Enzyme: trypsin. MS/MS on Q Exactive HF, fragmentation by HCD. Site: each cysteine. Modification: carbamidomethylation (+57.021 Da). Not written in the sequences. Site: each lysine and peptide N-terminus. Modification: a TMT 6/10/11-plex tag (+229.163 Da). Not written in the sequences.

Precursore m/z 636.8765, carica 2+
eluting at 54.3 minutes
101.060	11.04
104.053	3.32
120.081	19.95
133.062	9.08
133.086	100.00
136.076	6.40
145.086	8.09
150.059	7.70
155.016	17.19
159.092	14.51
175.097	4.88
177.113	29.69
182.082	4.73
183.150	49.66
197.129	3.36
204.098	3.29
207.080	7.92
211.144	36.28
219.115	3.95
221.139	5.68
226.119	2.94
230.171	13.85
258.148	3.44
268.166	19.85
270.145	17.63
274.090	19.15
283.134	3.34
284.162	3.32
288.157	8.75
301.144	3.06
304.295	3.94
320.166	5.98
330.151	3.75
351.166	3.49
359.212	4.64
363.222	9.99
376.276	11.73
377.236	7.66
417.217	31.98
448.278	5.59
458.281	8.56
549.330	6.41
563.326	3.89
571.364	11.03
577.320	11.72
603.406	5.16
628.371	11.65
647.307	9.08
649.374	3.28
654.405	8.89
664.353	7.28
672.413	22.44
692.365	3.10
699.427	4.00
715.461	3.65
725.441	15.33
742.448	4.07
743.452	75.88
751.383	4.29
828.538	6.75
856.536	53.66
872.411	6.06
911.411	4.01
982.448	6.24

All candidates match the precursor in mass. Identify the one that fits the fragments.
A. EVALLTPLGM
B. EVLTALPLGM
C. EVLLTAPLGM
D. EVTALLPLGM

B

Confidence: 0.99
Annotation: 150.059 y1, 207.080 y2, 320.166 y3, 417.217 y4, 359.212 b1, 458.281 b2, 571.364 b3, 672.413 b4, 743.452 b5, 856.536 b6, 654.405 b4-H2O, 725.441 b5-H2O, 715.461 a5, 828.538 a6, 268.166 internal-PLG, 104.053 M immonium, 230.171 whole tag